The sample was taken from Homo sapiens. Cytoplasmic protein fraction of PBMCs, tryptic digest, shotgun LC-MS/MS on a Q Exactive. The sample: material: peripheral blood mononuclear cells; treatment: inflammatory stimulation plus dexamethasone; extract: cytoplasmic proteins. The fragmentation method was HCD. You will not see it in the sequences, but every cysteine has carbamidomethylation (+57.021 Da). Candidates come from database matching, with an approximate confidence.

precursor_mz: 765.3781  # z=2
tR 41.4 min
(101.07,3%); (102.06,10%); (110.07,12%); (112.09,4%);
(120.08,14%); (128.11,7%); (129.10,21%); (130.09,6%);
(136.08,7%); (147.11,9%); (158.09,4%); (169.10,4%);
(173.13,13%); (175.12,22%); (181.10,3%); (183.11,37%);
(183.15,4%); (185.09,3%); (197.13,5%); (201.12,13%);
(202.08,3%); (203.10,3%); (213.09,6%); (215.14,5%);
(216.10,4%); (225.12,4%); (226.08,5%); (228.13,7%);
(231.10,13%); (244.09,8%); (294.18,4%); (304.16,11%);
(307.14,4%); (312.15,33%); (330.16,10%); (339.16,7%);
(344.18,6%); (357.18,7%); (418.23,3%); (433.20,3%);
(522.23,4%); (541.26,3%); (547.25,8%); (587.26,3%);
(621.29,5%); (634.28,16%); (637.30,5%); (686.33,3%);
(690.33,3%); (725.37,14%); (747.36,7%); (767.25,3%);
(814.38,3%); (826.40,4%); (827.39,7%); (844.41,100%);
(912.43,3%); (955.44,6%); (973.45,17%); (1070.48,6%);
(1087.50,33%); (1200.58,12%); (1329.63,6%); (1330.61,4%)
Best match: VTELNEPLSNEER
Probability correct: 99%
Other possibilities: none in contention
Calculated monoisotopic mass: 1528.7369 Da | Bond coverage: 11 of 12 | Protein: 14-3-3 protein gamma (YWHAG, P61981) | Protein positions: 30-42 | Taxon: Homo sapiens | Order taken from the database: V1-T2
Peaks accounted for: 102.06 -> immonium E; 112.09 -> immonium R-NH3; 158.09 -> y(1)-NH3; 173.13 -> a(2); 175.12 -> y(1); 183.11 -> b(2)-H2O; 201.12 -> b(2); 202.08 -> int(SN); 203.10 -> int(TE-CO); 213.09 -> int(TE-H2O); 216.10 -> int(NE-CO); 226.08 -> int(NE-H2O); 228.13 -> int(LN); 231.10 -> int(TE); 244.09 -> int(NE); 304.16 -> y(2); 312.15 -> b(3)-H2O; 330.16 -> b(3); 339.16 -> int(ELN-H2O); 344.18 -> int(TEL); 357.18 -> int(ELN); 433.20 -> y(3); 541.26 -> int(PLSNE); 547.25 -> y(4); 634.28 -> y(5); 686.33 -> b(6); 747.36 -> y(6); 826.40 -> y(7)-H2O; 827.39 -> y(7)-NH3; 844.41 -> y(7); 955.44 -> y(8)-H2O; 973.45 -> y(8); 1070.48 -> y(9)-NH3; 1087.50 -> y(9); 1200.58 -> y(10); 1329.63 -> y(11)